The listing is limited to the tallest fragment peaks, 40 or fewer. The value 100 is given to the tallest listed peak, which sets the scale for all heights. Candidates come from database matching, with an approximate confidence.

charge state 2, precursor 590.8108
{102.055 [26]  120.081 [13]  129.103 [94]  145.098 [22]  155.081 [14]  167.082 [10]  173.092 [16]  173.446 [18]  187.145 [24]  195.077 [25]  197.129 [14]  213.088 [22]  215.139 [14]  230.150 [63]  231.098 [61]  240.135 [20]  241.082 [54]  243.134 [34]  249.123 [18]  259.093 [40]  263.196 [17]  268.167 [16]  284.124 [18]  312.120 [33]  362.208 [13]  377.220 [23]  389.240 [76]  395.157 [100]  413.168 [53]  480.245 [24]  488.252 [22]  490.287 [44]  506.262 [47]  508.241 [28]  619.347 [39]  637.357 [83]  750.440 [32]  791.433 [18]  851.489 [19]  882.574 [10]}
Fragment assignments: 389.240 (y3) | 490.287 (y4) | 637.357 (y5) | 750.440 (y6) | 851.489 (y7) | 259.093 (b2) | 243.134 (y2-H2O) | 619.347 (y5-H2O) | 241.082 (b2-H2O) | 312.120 (b3-H2O) | 413.168 (b4-H2O) | 102.055 (a1) | 231.098 (a2) | 145.098 (int. AT-CO) | 155.081 (int. AT-H2O) | 173.092 (int. AT) | 187.145 (int. TL-CO) | 197.129 (int. TL-H2O) | 215.139 (int. TL) | 230.150 (int. TK) | 249.123 (int. FT) | 362.208 (int. TLF) | 377.220 (int. FTK) | 506.262 (int. FTKE) | 120.081 (imm(F))
Proposed sequence: EEATLFTKEL
Conf.: high
Mods: none | Elemental formula: C53H85N11O19 | Monoisotopic mass: 1179.6023 Da | Mass error: +4.0 ppm | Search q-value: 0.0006 | Species: Homo sapiens

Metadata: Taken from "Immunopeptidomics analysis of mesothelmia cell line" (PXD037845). The specimen is from Homo sapiens. Was there a digestion step? No, the peptides were measured without protease treatment. Instrument for these spectra: Orbitrap Fusion.